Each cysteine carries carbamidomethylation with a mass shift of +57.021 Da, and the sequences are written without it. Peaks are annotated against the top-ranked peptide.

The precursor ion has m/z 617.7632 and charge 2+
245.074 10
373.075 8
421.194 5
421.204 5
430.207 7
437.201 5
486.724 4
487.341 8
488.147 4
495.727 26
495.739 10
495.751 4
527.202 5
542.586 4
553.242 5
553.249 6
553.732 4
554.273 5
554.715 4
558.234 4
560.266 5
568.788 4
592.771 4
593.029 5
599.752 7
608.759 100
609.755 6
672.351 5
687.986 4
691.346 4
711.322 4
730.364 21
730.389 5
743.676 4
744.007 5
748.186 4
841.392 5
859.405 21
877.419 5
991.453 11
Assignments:
  245.07 b2
  421.20 y6-H2O²⁺
  430.21 y6²⁺
  486.72 y7-H2O²⁺
  487.34 y4
  495.73 y7²⁺
  553.24 y8²⁺
  608.76 precursor-H2O²⁺
  730.36 y5
  748.19 b5
  841.39 y6-H2O
  859.41 y6
First choice: EDMEY(ph)ALRK
Reliability: firm, 99%
Alternative assignments: none
Elemental formula: C49H80N13O20PS | Calculated mass: 1233.5101 Da | Error: +1.4 ppm | Intensity explained: 59% | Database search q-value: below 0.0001 | Species: Homo sapiens | Observed mass: 1233.512 Da

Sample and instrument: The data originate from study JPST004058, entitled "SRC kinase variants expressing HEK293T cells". Species sampled: Homo sapiens. Recorded for this sample: strain: HEK293T; material: cell lysate; extract: TiO2 phosphopeptide enrichment. The proteins underwent trypsin digestion.